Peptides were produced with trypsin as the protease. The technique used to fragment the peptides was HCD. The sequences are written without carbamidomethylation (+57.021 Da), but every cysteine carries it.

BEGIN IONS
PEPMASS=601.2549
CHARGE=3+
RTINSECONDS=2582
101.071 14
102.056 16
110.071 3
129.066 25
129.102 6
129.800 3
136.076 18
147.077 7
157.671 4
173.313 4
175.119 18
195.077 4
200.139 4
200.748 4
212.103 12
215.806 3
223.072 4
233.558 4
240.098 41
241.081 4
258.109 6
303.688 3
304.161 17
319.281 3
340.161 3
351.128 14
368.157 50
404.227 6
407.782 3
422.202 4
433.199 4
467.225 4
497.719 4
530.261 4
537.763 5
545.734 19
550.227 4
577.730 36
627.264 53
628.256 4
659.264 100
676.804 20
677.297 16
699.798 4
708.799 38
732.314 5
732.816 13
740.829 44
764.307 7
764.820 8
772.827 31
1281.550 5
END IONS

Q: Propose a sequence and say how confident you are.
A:
1) EQQVYCEEM(ox)REER | 99%

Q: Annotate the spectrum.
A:
mz,ion
101.071,imm Q
102.056,a1
136.076,imm Y
175.119,y1
240.098,b2-H2O
241.081,b2-NH3
258.109,b2
304.161,y2
368.157,b3-H2O
433.199,y3
467.225,b4-H2O
497.719,y7 2+
545.734,y8-CH4SO 2+
577.730,y8 2+
627.264,y9-CH4SO 2+
659.264,y9 2+
676.804,y10-CH4SO 2+
699.798,y10-H2O 2+
708.799,y10 2+
740.829,y11-CH4SO 2+
764.307,y11-NH3 2+
772.827,y11 2+

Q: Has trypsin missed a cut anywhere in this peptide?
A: The count is 1, after R10.